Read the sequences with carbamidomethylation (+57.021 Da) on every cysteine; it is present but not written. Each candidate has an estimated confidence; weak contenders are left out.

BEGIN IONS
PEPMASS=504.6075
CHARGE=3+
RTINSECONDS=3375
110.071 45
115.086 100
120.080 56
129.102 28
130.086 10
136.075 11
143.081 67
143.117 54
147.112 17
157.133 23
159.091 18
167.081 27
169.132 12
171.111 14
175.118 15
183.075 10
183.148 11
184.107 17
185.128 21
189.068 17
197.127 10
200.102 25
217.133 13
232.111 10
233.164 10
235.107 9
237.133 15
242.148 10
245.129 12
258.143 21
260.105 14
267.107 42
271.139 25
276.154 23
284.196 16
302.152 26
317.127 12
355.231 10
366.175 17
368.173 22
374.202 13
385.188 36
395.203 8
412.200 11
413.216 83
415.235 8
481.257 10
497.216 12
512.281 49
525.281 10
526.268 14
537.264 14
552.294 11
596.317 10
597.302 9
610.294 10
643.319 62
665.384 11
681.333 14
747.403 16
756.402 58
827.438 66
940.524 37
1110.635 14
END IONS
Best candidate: AAQMGILALMVHEK (near certain, 99%)
Modifications: none; Elemental formula: C66H114N18O18S2; Monoisotopic mass: 1510.8000 Da; Explained intensity: 73%; Bonds covered: 11 of 13; Neutral mass: 1510.801 Da; Order taken from the database: G5-I6
Peak identities: 147.112 y1; 276.154 y2; 413.216 y3; 512.281 y4; 643.319 y5; 827.438 y7; 940.524 y8; 1110.635 y10; 143.081 b2; 271.139 b3; 756.402 b8; 129.102 y1-H2O; 130.086 y1-NH3; 258.143 y2-H2O; 395.203 y3-H2O; 115.086 a2; 143.117 int GI-CO; 157.133 int LA-CO; 171.111 int GI; 185.128 int LA; 189.068 int MG; 200.102 int AQ; 232.111 int QM-CO; 237.133 int VH; 245.129 int LM; 260.105 int QM; 267.107 int HE; 284.196 int GIL; 302.152 int MGI; 317.127 int QMG; 355.231 int GILA; 366.175 int VHE; 368.173 int MVH; 415.235 int MGIL; 481.257 int LMVH; 497.216 int MVHE; 110.071 immonium H

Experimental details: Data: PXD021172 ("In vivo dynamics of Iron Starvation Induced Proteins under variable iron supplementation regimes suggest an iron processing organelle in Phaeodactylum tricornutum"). The biological material was derived from Phaeodactylum tricornutum. Sample details: material: cells. The protein sample was treated with trypsin for digestion. Instrument used: Q Exactive Plus.